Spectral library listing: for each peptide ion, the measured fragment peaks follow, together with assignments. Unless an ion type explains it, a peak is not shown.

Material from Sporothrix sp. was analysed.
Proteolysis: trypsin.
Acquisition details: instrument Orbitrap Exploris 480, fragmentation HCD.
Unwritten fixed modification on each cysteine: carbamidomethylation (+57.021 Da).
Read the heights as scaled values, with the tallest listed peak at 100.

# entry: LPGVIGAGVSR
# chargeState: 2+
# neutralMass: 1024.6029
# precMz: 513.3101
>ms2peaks
- 175.119 = 73 (y(1))
- 183.148 = 53 (a(2))
- 211.146 = 22 (b(2))
- 268.167 = 21 (b(3))
- 339.241 = 31 (a(4))
- 367.234 = 22 (b(4))
- 456.769 = 66 (y(10) 2+)
- 546.299 = 100 (y(6))
- 659.387 = 92 (y(7))
- 758.456 = 22 (y(8))
- 815.477 = 89 (y(9))
- 912.529 = 34 (y(10))
$$$$
Estimated confidence: 99%

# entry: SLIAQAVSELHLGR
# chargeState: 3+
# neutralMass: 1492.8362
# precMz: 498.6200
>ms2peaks
- 175.119 = 91 (y(1))
- 201.123 = 31 (b(2))
- 314.209 = 22 (b(3))
- 367.236 = 26 (b(4)-H2O)
- 546.296 = 26 (y(10)-H2O 2+)
- 590.829 = 19 (y(11) 2+)
- 595.368 = 17 (y(5))
- 811.442 = 100 (y(7))
- 910.510 = 42 (y(8))
- 981.549 = 51 (y(9))
$$$$
Estimated confidence: 99%

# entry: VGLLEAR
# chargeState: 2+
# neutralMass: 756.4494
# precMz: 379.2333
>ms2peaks
- 129.102 = 100 (a(2))
- 157.098 = 11 (b(2))
- 158.092 = 6 (y(1)-NH3)
- 175.119 = 31 (y(1))
- 246.156 = 11 (y(2))
- 375.197 = 6 (y(3))
- 488.285 = 14 (y(4))
- 601.369 = 6 (y(5))
- 658.393 = 29 (y(6))
$$$$
Estimated confidence: 99%

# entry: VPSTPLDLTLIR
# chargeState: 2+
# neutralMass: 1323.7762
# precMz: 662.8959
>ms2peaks
- 169.133 = 32 (a(2))
- 175.119 = 35 (y(1))
- 197.129 = 24 (b(2))
- 268.130 = 28 (int(PST-H2O))
- 286.140 = 11 (int(PST))
- 385.208 = 8 (b(4))
- 470.798 = 11 (y(8) 2+)
- 512.314 = 11 (y(9)-H2O 2+)
- 613.367 = 9 (y(11) 2+)
- 615.421 = 20 (y(5))
- 730.454 = 18 (y(6))
- 843.531 = 12 (y(7))
- 940.584 = 100 (y(8))
- 1041.633 = 13 (y(9))
- 1128.664 = 49 (y(10))
- 1225.706 = 11 (y(11))
$$$$
Estimated confidence: 99%